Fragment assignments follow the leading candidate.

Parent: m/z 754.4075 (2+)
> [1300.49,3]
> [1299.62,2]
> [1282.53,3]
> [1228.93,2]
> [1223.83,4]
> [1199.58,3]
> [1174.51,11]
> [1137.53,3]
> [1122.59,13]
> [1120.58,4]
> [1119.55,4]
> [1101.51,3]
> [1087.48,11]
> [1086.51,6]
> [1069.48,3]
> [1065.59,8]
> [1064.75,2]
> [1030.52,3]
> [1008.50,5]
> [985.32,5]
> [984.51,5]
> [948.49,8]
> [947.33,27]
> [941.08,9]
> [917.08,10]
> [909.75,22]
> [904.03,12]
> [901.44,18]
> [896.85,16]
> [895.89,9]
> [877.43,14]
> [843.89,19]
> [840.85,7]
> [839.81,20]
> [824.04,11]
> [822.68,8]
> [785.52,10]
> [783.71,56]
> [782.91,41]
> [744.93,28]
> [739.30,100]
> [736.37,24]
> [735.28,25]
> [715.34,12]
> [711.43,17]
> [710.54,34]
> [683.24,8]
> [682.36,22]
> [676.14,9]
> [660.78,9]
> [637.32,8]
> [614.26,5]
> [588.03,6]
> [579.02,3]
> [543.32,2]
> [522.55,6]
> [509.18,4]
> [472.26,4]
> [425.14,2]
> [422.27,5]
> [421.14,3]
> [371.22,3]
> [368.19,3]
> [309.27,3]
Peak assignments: 309.27 [y3 +ASK[Label:2H(4)]], 422.27 [y4 +L], 877.43 [y8], 1008.50 [y9 +M], 1065.59 [y10 +G], 1122.59 [y11 +G], 1223.83 [y12 +T], 1086.51 [b11], 1199.58 [b12 +L], 368.19 [b4-H2O], 425.14 [b5-H2O], 614.26 [b7-NH3], 1069.48 [b11-NH3], 472.26 [a6]
First choice: IGNTGGMLDNILASK[Label:2H(4)], fairly high
Mods: a SILAC label on K15 | Monoisotopic mass: 1506.8014 Da | Mass error: -0.6 ppm | Cleavages seen: 7 of 14 | Measured neutral mass: 1506.800 Da

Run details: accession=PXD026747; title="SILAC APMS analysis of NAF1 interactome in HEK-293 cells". Taxon: Homo sapiens. Sample details: strain: Flp-In T-REx 293; material: cells; time: 3 h induction. The proteins were cleaved with trypsin. Spectra were acquired on LTQ Orbitrap Elite. Fragments were measured at unit resolution, so match them within 0.5 m/z.